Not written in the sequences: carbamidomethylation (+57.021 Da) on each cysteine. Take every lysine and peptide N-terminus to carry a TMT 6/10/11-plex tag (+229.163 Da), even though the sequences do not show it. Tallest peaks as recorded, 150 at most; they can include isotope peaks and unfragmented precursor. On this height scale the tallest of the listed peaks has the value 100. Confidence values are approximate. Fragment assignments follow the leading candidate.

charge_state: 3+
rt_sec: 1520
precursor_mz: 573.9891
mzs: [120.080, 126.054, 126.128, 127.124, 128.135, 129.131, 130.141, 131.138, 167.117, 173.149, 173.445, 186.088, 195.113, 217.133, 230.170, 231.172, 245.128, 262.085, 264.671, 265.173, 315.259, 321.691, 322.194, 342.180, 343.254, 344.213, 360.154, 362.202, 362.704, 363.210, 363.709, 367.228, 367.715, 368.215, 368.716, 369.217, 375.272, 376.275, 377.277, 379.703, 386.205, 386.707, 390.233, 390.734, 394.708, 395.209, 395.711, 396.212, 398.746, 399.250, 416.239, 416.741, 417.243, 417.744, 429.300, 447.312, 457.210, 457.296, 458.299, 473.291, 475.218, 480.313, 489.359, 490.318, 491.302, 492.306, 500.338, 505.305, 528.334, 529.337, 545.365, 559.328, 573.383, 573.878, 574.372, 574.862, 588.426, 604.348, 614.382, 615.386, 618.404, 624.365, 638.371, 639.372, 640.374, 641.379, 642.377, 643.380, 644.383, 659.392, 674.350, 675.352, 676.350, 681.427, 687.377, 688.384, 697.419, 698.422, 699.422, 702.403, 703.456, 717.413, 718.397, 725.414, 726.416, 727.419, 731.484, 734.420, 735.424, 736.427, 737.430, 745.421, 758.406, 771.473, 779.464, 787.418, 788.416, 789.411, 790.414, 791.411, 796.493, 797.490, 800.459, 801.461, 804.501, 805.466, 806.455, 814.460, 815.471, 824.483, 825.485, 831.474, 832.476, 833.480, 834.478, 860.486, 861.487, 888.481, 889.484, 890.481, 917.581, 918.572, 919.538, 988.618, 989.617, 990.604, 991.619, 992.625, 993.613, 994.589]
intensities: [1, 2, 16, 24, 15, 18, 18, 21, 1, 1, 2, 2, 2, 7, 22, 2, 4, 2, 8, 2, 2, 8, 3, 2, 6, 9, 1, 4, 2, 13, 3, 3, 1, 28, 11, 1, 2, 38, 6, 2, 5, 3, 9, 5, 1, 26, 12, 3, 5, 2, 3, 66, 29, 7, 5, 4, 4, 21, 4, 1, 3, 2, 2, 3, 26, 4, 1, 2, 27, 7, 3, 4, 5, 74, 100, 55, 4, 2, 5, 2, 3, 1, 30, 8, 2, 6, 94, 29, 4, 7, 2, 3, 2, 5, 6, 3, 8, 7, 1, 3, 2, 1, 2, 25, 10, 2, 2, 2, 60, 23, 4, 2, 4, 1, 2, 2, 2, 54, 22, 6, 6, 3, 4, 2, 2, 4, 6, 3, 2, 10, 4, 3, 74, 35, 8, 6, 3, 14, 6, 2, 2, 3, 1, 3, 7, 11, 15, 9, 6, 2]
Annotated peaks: 120.080 -> Imm-F | 126.128 -> tag reporter | 127.124 -> tag reporter | 128.135 -> tag reporter | 129.131 -> tag reporter | 130.141 -> tag reporter | 131.138 -> tag reporter | 167.117 -> int PP-28 | 186.088 -> int AN | 195.113 -> int PP | 217.133 -> int PF-28 | 230.170 -> cleaved tag | 231.172 -> cleaved tag M+1 | 245.128 -> int PF | 262.085 -> int NM(+15.99) | 342.180 -> int PPF | 344.213 -> b1 | 360.154 -> int PFD | 368.215 -> y4^2 | 368.716 -> y4^2 M+1 | 369.217 -> y4^2 M+2 | 376.275 -> y1 | 377.277 -> y1 M+1 | 416.741 -> y5^2 | 417.243 -> y5^2 M+1 | 417.744 -> y5^2 M+2 | 429.300 -> a2 | 457.210 -> int PPFD | 457.296 -> b2 | 458.299 -> b2 M+1 | 473.291 -> y2-18 | 491.302 -> y2 | 492.306 -> y2 M+1 | 500.338 -> a3 | 528.334 -> b3 | 529.337 -> b3 M+1 | 614.382 -> a4 | 615.386 -> a4 M+1 | 624.365 -> b4-18 | 638.371 -> y3 | 639.372 -> y3 M+1 | 640.374 -> y3 M+2 | 642.377 -> b4 | 643.380 -> b4 M+1 | 644.383 -> b4 M+2 | 717.413 -> y4-18 | 718.397 -> y4-17 | 725.414 -> b5-64 | 726.416 -> b5-64 M+1 | 727.419 -> b5-64 M+2 | 735.424 -> y4 | 736.427 -> y4 M+1 | 737.430 -> y4 M+2 | 789.411 -> b5 | 790.414 -> b5 M+1 | 791.411 -> b5 M+2 | 814.460 -> y5-18 | 815.471 -> y5-18 M+1 | 824.483 -> b6-64 | 825.485 -> b6-64 M+1 | 832.476 -> y5 | 833.480 -> y5 M+1 | 834.478 -> y5 M+2 | 860.486 -> a6 | 861.487 -> a6 M+1 | 888.481 -> b6 | 889.484 -> b6 M+1 | 890.481 -> b6 M+2
Rank 1: NIANM(+15.99)VPPFDK
Probability: 99%
Modified residues: oxidation on M5
Formula: C72[13C]8H128N16[15N]2O21S
Precursor mass error: +1.4 ppm
Cleavages seen: 10 of 10
Order not shown by the fragments: none

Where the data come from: Sampled organism(s): Arabidopsis thaliana. Quantitative proteomics of Arabidopsis thaliana seedlings comparing the gr1 mutant with wild type. Samples were TMT 6-plex labelled, pooled and fractionated by high pH reverse-phase HPLC, so each run is one fraction of the mixed sample. Conditions of this sample: material: seedling. Cleaved with trypsin. MS instrument: Q Exactive | fragmentation: HCD.